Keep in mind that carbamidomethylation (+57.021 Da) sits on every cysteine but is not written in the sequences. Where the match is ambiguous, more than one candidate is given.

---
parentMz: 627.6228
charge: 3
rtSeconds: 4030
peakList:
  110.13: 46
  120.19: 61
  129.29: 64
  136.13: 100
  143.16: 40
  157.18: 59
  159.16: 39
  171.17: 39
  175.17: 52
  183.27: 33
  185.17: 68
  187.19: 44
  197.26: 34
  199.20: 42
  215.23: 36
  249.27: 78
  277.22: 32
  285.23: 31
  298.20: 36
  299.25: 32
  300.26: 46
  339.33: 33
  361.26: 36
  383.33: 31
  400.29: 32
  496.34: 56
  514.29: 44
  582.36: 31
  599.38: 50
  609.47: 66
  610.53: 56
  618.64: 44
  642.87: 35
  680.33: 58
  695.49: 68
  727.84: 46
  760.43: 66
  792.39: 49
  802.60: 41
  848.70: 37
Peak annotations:
- 110.13: imm(H)
- 120.19: imm(F)
- 136.13: imm(Y)
- 159.16: imm(W)
- 175.17: y1
- 249.27: a2
- 277.22: b2
- 361.26: y3
- 695.49: y12 2+
- 760.43: y6
Potential peptides:
#1 LYSQSWDAGLHFN(deam)GER - low
Observed mass: 1879.847 Da

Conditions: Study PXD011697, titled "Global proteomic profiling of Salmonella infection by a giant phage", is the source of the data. Conditions of this sample: organism: Salmonella enterica serovar Typhimurium; material: cells; medium: M9CA medium with glucose. Proteins were subjected to digestion with trypsin. Acquisition was done on Orbitrap Fusion Lumos. Expect fragment mass errors of up to 0.5 m/z.